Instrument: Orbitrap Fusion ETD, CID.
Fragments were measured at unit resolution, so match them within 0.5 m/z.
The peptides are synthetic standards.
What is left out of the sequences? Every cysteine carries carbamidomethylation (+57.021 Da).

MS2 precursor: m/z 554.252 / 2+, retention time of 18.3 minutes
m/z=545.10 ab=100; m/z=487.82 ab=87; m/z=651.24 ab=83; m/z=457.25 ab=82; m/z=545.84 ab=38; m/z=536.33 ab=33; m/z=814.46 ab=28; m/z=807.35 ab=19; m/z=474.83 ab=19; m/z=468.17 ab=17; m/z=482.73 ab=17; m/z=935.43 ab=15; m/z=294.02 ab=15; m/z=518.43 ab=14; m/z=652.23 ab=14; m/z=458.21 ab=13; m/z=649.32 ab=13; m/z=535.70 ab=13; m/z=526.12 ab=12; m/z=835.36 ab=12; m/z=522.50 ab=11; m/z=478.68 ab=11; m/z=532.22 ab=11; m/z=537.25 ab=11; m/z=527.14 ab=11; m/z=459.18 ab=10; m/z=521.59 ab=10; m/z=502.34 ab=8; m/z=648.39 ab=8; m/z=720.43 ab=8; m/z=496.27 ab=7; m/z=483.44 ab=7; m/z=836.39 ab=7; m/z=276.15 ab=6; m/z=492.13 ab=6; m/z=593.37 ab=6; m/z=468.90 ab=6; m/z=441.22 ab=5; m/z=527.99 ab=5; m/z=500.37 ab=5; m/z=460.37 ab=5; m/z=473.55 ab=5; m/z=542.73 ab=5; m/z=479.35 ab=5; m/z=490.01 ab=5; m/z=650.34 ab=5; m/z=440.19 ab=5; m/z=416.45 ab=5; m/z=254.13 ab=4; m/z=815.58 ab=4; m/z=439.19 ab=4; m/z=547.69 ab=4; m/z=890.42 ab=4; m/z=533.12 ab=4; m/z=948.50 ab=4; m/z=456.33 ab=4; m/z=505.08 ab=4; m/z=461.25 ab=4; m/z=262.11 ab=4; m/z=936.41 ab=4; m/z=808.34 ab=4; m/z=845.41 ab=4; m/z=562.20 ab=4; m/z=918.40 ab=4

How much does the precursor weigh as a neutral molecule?
(m/z − 1.00728) × 2 = 1106.489 Da.

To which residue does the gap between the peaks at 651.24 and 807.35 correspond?
The peaks are 156.11 apart, matching arginine (R) with residue mass 156.10.

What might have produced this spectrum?
ATQRPPYCD
Reliability: very strong

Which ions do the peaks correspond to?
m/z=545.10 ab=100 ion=parent-H2O^2+; m/z=487.82 ab=87 ion=b8^2+; m/z=651.24 ab=83 ion=y5; m/z=457.25 ab=82 ion=b4; m/z=545.84 ab=38 ion=?; m/z=536.33 ab=33 ion=b5-H2O; m/z=814.46 ab=28 ion=b7; m/z=807.35 ab=19 ion=y6; m/z=474.83 ab=19 ion=?; m/z=468.17 ab=17 ion=y7^2+; m/z=482.73 ab=17 ion=?; m/z=935.43 ab=15 ion=y7; m/z=294.02 ab=15 ion=y2; m/z=518.43 ab=14 ion=?; m/z=652.23 ab=14 ion=y5 M+1; m/z=458.21 ab=13 ion=b4 M+1; m/z=649.32 ab=13 ion=?; m/z=535.70 ab=13 ion=?; m/z=526.12 ab=12 ion=?; m/z=835.36 ab=12 ion=?; m/z=522.50 ab=11 ion=?; m/z=478.68 ab=11 ion=?; m/z=532.22 ab=11 ion=?; m/z=537.25 ab=11 ion=?; m/z=527.14 ab=11 ion=?; m/z=459.18 ab=10 ion=?; m/z=521.59 ab=10 ion=?; m/z=502.34 ab=8 ion=?; m/z=648.39 ab=8 ion=?; m/z=720.43 ab=8 ion=?; m/z=496.27 ab=7 ion=?; m/z=483.44 ab=7 ion=?; m/z=836.39 ab=7 ion=?; m/z=276.15 ab=6 ion=y2-H2O; m/z=492.13 ab=6 ion=?; m/z=593.37 ab=6 ion=?; m/z=468.90 ab=6 ion=?; m/z=441.22 ab=5 ion=?; m/z=527.99 ab=5 ion=?; m/z=500.37 ab=5 ion=?; m/z=460.37 ab=5 ion=?; m/z=473.55 ab=5 ion=?; m/z=542.73 ab=5 ion=?; m/z=479.35 ab=5 ion=?; m/z=490.01 ab=5 ion=?; m/z=650.34 ab=5 ion=?; m/z=440.19 ab=5 ion=b4-NH3; m/z=416.45 ab=5 ion=?; m/z=254.13 ab=4 ion=?; m/z=815.58 ab=4 ion=b7 M+1; m/z=439.19 ab=4 ion=?; m/z=547.69 ab=4 ion=?; m/z=890.42 ab=4 ion=?; m/z=533.12 ab=4 ion=?; m/z=948.50 ab=4 ion=?; m/z=456.33 ab=4 ion=?; m/z=505.08 ab=4 ion=?; m/z=461.25 ab=4 ion=?; m/z=262.11 ab=4 ion=?; m/z=936.41 ab=4 ion=y7 M+1; m/z=808.34 ab=4 ion=y6 M+1; m/z=845.41 ab=4 ion=?; m/z=562.20 ab=4 ion=?; m/z=918.40 ab=4 ion=y7-NH3

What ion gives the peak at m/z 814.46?
The peak at m/z 814.46 is b7: the first 7 residues (ATQRPPY), charge 1+.

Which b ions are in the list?
b4, b7 and b8.